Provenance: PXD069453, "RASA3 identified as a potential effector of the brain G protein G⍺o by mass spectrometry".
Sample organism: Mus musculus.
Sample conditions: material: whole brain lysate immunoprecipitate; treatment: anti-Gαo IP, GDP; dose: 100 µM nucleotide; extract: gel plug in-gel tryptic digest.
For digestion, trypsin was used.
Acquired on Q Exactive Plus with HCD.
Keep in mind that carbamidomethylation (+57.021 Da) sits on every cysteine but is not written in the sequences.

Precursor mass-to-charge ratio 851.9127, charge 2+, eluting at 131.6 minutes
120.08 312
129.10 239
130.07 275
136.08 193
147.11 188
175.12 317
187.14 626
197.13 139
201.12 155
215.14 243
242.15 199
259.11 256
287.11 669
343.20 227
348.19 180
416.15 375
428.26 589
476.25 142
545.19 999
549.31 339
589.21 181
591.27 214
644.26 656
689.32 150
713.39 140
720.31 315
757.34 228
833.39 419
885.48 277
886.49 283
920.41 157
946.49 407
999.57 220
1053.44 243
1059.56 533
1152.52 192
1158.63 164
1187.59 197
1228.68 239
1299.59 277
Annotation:
147.11  y1
348.19  y3
476.25  y4
591.27  y5
720.31  y6
833.39  y7
946.49  y8
1059.56  y9
1158.63  y10
287.11  b2
416.15  b3
545.19  b4
644.26  b5
757.34  b6
129.10  y1-H2O
130.07  a1
259.11  a2
Hits:
1. [Delta:H(2)C(2)]-MEEEVLLLEDQNSK (probable)
Calculated mass: 1701.8131 Da
Backbone bonds with an ion: 11 of 13
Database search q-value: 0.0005
Protein match: Myosin-10 (Myh10, Q61879)
Protein's organism: Mus musculus
Measured neutral mass: 1701.811 Da